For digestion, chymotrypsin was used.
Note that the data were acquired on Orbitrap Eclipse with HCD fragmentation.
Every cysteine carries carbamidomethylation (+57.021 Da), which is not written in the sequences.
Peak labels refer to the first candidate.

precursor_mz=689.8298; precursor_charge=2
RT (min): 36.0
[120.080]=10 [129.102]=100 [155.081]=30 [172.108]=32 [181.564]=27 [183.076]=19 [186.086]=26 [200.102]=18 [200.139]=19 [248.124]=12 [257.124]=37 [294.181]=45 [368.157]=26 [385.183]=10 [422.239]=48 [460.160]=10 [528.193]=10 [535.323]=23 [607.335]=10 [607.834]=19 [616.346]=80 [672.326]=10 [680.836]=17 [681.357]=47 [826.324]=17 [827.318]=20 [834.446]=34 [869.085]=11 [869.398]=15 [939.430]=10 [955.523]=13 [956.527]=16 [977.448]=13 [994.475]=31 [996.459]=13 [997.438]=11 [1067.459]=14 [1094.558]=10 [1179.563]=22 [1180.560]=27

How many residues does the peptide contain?
Its length is 13 residues.

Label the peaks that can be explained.
294.181 = y2 +KF; 422.239 = y4 +GA; 535.323 = y5 +I; 834.446 = y8 +GNQ; 994.475 = y9 +C; 1179.563 = y11 +GQ; 200.102 = b2 +QA; 257.124 = b3 +G; 385.183 = b4 +Q; 977.448 = y9-NH3; 183.076 = b2-NH3; 368.157 = b4-NH3; 826.324 = b8-H2O; 1067.459 = b11-H2O; 172.108 = a2; 186.086 = int GQ; 200.139 = int AK; 460.160 = int QCGN; 120.080 = imm. F; 1180.560 = y11 iso1

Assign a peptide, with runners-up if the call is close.
1) QAGQCGNQIGAKF	confident

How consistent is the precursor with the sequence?
The computed m/z is 689.8302; the error is therefore -0.6 ppm.

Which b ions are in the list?
b2, b3 and b4.